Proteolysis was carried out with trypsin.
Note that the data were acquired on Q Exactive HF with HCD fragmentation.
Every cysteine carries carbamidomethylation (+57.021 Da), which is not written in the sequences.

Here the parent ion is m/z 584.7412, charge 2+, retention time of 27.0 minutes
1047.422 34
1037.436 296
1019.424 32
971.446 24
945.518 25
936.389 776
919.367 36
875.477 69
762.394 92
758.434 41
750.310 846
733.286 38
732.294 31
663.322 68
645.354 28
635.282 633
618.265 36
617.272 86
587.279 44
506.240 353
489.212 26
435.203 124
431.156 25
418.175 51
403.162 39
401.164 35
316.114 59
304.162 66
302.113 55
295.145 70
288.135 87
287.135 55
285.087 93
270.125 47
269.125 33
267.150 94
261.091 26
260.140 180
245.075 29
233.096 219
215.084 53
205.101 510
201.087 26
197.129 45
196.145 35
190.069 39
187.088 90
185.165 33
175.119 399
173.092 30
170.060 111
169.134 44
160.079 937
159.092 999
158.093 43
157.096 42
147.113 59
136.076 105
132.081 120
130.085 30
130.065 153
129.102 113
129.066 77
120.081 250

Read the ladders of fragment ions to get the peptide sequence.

The precursor at m/z 584.7412, charge 2+, has a neutral mass of 1167.468 Da.

y ladder from the C-terminus, baseline water + proton = 19.018:
y1 175.119: +156.101 = R
y2 304.162: +129.043 = E
y3 435.203: +131.041 = M
y4 506.240: +71.037 = A
y5 635.282: +129.042 = E
y6 750.310: +115.028 = D
y7 936.389: +186.079 = W
y8 1037.436: +101.047 = T
Remainder from the last y ion to MH+: 131.04 = M

The sequence assigned to this spectrum is MTWDEAMER, and its computed mass is 1167.469 Da.

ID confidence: firm, 99%
Assigned peaks:
* 175.119 = y1
* 304.162 = y2
* 435.203 = y3
* 506.240 = y4
* 635.282 = y5
* 750.310 = y6
* 936.389 = y7
* 1037.436 = y8
* 233.096 = b2
* 158.093 = y1-17
* 287.135 = y2-17
* 418.175 = y3-17
* 489.212 = y4-17
* 617.272 = y5-18
* 732.294 = y6-18
* 733.286 = y6-17
* 919.367 = y7-17
* 1019.424 = y8-18
* 215.084 = b2-18
* 401.164 = b3-18
* 205.101 = a2
* 173.092 = EA-28 internal
* 201.087 = EA internal
* 245.075 = DE internal
* 260.140 = TW-28 internal
* 261.091 = ME internal
* 270.125 = TW-18 internal
* 288.135 = TW internal
* 302.113 = WD internal
* 316.114 = DEA internal
* 403.162 = TWD internal
* 431.156 = WDE internal
* 159.092 = W immonium